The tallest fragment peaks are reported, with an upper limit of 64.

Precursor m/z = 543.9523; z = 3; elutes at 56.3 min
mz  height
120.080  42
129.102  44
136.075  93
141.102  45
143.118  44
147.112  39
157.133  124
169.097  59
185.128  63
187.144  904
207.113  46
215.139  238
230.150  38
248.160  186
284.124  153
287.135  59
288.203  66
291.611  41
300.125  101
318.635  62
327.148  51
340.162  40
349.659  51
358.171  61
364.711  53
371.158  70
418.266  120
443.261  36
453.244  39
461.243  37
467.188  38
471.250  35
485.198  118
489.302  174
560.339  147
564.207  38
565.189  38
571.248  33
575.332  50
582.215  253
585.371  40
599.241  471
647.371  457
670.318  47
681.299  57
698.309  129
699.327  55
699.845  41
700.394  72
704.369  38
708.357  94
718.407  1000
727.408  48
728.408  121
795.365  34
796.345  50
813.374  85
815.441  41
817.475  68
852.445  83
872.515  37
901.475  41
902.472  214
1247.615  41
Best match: TLPADSNNVASAAGITK [confident]
Modifications: none
Molecular formula: C68H116N20O26
Theoretical neutral mass: 1628.8370 Da
Precursor mass error: -1.2 ppm
Matched intensity: 67%
Bonds covered: 11 of 16
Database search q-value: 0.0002
Observed mass: 1628.835 Da
Fragment annotation: 129.102 = y1-H2O; 141.102 = int(PA-CO); 147.112 = y1; 169.097 = int(PA); 187.144 = a2; 215.139 = b2; 230.150 = y2-H2O; 248.160 = y2; 284.124 = int(PAD); 287.135 = int(SAAG); 371.158 = int(PADS); 418.266 = y4; 485.198 = int(PADSN); 489.302 = y5; 560.339 = y6; 599.241 = int(PADSNN); 647.371 = y7; 699.327 = b7; 699.845 = y15-NH3++; 700.394 = y8-H2O; 708.357 = y15++; 718.407 = y8; 795.365 = b8-H2O; 796.345 = b8-NH3; 813.374 = b8; 817.475 = y9; 1247.615 = y13

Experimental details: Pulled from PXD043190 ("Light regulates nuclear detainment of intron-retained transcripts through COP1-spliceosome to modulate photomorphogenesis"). The sample under study is from Arabidopsis thaliana. Experimental condition: genotype: DCS3 overexpression (HA tag); treatment: immunoprecipitation bait DCS3 (HA tag). Proteins were subjected to digestion with trypsin. Instrument: Orbitrap Fusion (fragmentation by HCD).